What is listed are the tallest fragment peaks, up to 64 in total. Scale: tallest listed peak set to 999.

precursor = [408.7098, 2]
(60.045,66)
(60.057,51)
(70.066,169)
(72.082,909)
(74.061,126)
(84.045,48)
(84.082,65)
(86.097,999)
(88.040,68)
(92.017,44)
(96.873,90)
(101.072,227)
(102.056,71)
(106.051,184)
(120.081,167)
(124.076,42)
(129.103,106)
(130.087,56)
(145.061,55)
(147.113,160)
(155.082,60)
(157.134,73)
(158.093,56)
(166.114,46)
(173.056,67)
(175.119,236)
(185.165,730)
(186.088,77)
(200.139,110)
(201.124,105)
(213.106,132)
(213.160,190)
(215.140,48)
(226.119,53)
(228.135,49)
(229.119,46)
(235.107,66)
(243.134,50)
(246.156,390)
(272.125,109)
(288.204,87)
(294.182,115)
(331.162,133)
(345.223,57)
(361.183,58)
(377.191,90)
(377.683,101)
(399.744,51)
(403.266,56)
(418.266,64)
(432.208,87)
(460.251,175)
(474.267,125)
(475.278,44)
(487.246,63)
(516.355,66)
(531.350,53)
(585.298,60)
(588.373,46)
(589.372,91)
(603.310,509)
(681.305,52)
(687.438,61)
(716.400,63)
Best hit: GDVLTPGAS
Probability: 0.95
Modifications: none
Elemental formula: C34H57N9O14
Backbone bonds with an ion: 5 of 8
Observed mass: 815.405 Da
Residues whose order the peaks leave open: G1-D2, P6-A8
What each peak is:
mz,ion
106.05,y(1)
331.16,y(4)
432.21,y(5)
173.06,b(2)
272.13,b(3)
88.04,y(1)-H2O
145.06,a(2)
226.12,int PGA
60.05,immonium S
70.07,immonium P
72.08,immonium V
74.06,immonium T
86.10,immonium L/I

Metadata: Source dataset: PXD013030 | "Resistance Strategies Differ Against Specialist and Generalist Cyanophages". Experimental condition: organism: Synechococcus; treatment: cyanophage infection. Proteolysis: trypsin. Fragmentation: HCD; instrument: Q Exactive.